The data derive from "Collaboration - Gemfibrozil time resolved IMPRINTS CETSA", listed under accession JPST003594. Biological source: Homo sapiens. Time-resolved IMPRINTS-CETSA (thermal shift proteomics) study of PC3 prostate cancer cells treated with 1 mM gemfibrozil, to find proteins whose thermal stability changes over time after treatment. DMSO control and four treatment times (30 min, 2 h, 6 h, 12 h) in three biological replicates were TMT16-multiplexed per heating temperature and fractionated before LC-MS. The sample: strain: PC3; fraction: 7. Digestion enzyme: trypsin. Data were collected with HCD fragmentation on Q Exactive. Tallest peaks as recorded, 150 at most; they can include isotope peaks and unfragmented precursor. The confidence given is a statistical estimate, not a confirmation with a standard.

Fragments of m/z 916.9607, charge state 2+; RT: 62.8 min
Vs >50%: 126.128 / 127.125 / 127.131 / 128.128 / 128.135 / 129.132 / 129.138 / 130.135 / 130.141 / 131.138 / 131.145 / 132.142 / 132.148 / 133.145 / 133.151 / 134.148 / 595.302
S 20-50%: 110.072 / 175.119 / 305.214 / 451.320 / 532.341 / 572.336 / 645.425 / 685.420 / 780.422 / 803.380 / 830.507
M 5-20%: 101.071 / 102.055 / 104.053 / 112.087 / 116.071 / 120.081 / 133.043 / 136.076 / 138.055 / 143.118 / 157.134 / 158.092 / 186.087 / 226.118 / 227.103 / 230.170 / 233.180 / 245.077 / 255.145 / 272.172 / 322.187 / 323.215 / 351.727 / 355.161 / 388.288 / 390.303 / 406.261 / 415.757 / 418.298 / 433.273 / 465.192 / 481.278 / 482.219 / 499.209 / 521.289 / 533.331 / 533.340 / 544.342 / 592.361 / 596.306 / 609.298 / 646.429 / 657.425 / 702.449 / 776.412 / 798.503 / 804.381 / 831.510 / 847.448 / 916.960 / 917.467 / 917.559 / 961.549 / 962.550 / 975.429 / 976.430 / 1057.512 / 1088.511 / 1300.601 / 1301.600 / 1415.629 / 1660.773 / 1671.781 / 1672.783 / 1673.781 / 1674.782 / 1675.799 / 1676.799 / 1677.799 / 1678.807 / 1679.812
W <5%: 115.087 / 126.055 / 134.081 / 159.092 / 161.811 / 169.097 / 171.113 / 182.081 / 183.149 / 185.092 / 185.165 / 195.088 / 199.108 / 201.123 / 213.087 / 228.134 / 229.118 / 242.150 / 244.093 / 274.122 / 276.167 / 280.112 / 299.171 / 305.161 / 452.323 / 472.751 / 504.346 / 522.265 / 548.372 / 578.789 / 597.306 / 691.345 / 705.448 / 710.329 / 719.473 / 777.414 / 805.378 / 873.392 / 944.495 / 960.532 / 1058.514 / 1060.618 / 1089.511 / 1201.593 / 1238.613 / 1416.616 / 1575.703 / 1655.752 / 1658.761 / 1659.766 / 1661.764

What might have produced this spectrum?
[TMTpro]-IDNEALYDIC[Carbamidomethyl]FR [0.99]

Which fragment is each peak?
134.148 reporter, 128.128 reporter, 129.132 reporter, 127.131 reporter, 131.138 reporter, 126.128 reporter, 128.135 reporter, 132.142 reporter, 129.138 reporter, 131.145 reporter, 133.145 reporter, 130.135 reporter, 127.125 reporter, 132.148 reporter, 133.151 reporter, 130.141 reporter, 595.302 y4, 175.119 y1, 305.214 cleaved tag, 136.076 imm Y, 1300.601 y10, 120.081 imm F, 418.298 b1, 596.306 y4 isotope, 1301.600 y10 isotope, 847.448 b5, 102.055 imm E, 390.303 a1, 1057.512 y8, 917.467 precursor 2+ isotope, 465.192 y3-NH3, 776.412 b4, 158.092 y1-NH3, 133.043 imm C(cam), 916.960 precursor 2+, 1415.629 y11, 112.087 imm R-NH3, 482.219 y3, 322.187 y2, 305.161 y2-NH3, 960.532 b6, 777.414 b4 isotope, 710.329 y5, 1058.514 y8 isotope, 1238.613 b8, 597.306 y4 2nd isotope, 873.392 y6

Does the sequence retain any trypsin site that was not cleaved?
No missed cleavages.